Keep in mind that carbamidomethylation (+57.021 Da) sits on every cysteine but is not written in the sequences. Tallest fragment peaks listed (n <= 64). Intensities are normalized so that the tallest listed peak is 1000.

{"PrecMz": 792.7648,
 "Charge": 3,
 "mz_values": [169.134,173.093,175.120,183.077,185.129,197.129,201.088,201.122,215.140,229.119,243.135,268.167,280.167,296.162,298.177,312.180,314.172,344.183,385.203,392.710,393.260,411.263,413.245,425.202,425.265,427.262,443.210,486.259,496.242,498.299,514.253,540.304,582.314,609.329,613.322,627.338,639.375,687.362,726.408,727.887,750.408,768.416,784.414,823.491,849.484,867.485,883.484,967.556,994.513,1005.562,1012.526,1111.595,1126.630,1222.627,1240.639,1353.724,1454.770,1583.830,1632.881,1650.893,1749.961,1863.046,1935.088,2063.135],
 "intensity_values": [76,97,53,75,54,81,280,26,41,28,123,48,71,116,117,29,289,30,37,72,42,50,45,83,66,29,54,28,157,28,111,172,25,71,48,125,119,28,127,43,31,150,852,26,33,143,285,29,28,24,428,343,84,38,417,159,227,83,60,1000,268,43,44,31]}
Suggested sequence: EALEALVPVTIEVEVPFDLHR
Confidence: high
Not ruled out: nothing close
Modified residues: none; Theoretical neutral mass: 2375.2737 Da; Precursor mass error: -0.5 ppm; Matched intensity: 90%; Bond coverage: 16 of 20; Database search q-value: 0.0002; Species: Homo sapiens; Precursor neutral mass: 2375.273 Da
Matched peaks: {"y14": 1650.893, "y6": 784.414, "y8": 1012.526, "y10": 1240.639, "y9": 1111.595, "b3": 314.172, "y7": 883.484, "b2": 201.088, "y15": 1749.961, "y12": 1454.770, "int. PVTIE": 540.304, "y11": 1353.724, "b5-H2O": 496.242, "y13-H2O 2+": 768.416, "b7": 726.408, "b6": 627.338, "int. LE": 243.135, "int. PVTIEV": 639.375, "int. PVT": 298.177, "b3-H2O": 296.162, "b5": 514.253, "a2": 173.093, "b4-H2O": 425.202, "int. VP": 197.129, "int. VP-CO": 169.134, "b2-H2O": 183.077, "y6 2+": 392.710, "b6-H2O": 609.329, "int. PVT-H2O": 280.167, "y3": 425.265, "y14-H2O": 1632.881, "int. AL": 185.129, "y1": 175.120, "int. PVTI": 411.263, "int. EALV": 413.245, "y16": 1863.046, "y12 2+": 727.887, "int. TI": 215.140, "y10-H2O": 1222.627, "y18": 2063.135, "y5 2+": 344.183, "y2": 312.180, "y5": 687.362, "a5": 486.259, "int. EV": 229.119, "y8-H2O": 994.513, "int. VT": 201.122, "b10-H2O": 1005.562}

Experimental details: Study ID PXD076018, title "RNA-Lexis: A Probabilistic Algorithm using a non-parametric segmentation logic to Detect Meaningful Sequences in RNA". The sample derives from Homo sapiens. Protein cleavage by trypsin. Measured on Orbitrap Exploris 480. Charge deconvolution was applied to those fragments whose charge was readable.